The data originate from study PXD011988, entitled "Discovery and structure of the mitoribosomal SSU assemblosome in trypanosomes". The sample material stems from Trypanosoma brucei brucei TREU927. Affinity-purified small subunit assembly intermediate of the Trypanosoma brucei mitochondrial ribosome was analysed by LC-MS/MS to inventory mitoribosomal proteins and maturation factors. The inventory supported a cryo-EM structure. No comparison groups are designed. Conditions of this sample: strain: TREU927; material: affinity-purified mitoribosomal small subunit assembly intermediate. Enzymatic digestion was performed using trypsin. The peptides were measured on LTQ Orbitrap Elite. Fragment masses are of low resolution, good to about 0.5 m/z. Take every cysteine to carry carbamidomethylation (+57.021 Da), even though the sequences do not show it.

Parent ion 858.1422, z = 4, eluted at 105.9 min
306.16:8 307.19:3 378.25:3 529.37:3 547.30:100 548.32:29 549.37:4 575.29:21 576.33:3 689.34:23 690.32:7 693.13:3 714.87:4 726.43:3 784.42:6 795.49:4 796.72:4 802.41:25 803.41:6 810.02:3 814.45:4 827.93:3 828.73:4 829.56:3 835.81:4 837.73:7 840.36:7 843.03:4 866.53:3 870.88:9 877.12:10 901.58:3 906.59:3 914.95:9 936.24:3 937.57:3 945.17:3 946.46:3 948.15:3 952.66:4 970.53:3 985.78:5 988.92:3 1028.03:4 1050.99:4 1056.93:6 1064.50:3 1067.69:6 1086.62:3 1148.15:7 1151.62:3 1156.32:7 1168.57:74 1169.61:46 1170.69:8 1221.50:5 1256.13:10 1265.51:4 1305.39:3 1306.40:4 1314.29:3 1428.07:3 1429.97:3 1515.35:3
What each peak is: 306.16 y2 | 575.29 y5 | 689.34 y6 | 802.41 y7 | 901.58 y8 | 378.25 b3 | 1151.62 b10 | 1156.32 b19 2+ | 1221.50 b20 2+ | 784.42 y7-H2O | 970.53 y9-H2O | 1256.13 b21-H2O 2+ | 576.33 y5 iso1 | 690.32 y6 iso1 | 803.41 y7 iso1
Putative peptide: VYDVLSEN(+0.98)DDMFIWLCHTAMSVLNPGDMR (moderate, 65%); else VYDVLSENDDMFIWLCHTAMSVLNPGDMR isolated at M+1 (very low, 10%); else something else (very low, 25%)
Deamidation and a 13C precursor both add about 1 Da.